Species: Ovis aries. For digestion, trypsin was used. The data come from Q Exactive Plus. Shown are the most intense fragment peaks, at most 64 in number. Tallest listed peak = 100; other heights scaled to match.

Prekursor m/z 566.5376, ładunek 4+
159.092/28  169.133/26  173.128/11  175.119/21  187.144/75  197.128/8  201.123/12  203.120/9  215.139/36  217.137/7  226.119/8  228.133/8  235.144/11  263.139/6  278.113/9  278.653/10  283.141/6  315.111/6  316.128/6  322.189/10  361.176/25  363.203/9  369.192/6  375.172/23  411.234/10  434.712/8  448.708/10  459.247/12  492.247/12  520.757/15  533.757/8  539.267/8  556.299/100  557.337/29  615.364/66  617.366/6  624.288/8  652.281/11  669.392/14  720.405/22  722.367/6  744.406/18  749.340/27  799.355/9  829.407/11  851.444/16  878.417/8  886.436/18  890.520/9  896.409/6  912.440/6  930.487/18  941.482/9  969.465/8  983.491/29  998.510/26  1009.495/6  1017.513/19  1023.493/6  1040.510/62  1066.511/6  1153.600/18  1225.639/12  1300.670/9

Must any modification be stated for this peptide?
Yes. To be listed: carbamidomethylation on C7 and carbamidomethylation on C15.

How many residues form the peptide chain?
20 amino acid residues.

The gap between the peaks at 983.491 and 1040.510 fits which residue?
The two peaks differ by 57.019; this matches glycine (G), residue mass 57.021.

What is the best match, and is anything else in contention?
ITPPVTC[+57.0215]GHFIGPGC[+57.0215]LPHFR
Assignment confidence: 0.99
Runners-up: n/a

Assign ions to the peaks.
556.299 (y4); 187.144 (a2); 1040.510 (y9); 215.139 (b2); 983.491 (y8); 175.119 (y1); 886.436 (y7); 1153.600 (y10); 520.757 (y9(2+)); 669.392 (y5); 459.247 (y3); 201.123 (int. VT); 492.247 (y8(2+)); 829.407 (y6); 173.128 (int. VT-CO); 322.189 (y2); 278.653 (y4(2+)); 1300.670 (y11); 539.267 (y4-NH3); 878.417 (y15(2+)); 197.128 (b2-H2O); 1066.511 (y19-H2O(2+)); 315.111 (int. PGC[+57.0215]); 1023.493 (y9-NH3)

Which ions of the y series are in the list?
y1, y2, y3, y4, y5, y6, y7, y8, y9, y10, y11 and y15.

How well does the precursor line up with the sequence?
Expected m/z 566.5370; deviation +1.0 ppm.

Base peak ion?
m/z 556.299 is labelled y4, which refers to the last 4 residues (PHFR), charge 1+.